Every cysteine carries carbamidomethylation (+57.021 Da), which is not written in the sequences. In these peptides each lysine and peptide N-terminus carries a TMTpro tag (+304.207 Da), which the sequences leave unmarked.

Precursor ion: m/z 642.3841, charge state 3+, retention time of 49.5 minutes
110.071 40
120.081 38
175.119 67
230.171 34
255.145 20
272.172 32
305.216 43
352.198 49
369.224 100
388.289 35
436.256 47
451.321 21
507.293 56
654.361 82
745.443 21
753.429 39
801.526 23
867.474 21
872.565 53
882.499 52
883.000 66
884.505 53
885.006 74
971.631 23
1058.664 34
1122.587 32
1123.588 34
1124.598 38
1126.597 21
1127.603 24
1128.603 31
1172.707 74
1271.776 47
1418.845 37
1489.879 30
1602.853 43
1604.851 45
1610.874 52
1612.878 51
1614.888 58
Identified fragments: 175.119 y1; 272.172 y2; 369.224 y3; 801.526 y4; 872.565 y5; 971.631 y6; 1058.664 y7; 1172.707 y8; 1271.776 y9; 1418.845 y10; 1489.879 y11; 745.443 y11++; 436.256 b1; 507.293 b2; 654.361 b3; 753.429 b4; 867.474 b5; 255.145 y2-NH3; 352.198 y3-NH3; 120.081 imm. F; 305.216 tag ion
Candidate sequences:
* MAFVNSVAKPPR | near certain, 99%
Precursor mass error: +4.7 ppm; Share of listed intensity explained: 54%; Cleavages seen: 11 of 11; Protein: Elongin-A (ELOA, Q14241); Taxon: Homo sapiens

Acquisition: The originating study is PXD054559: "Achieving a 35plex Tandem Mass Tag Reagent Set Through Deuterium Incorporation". Sample organism: Homo sapiens. Recorded for this sample: material: cells. Protein cleavage by trypsin. Peptide fragmentation: HCD.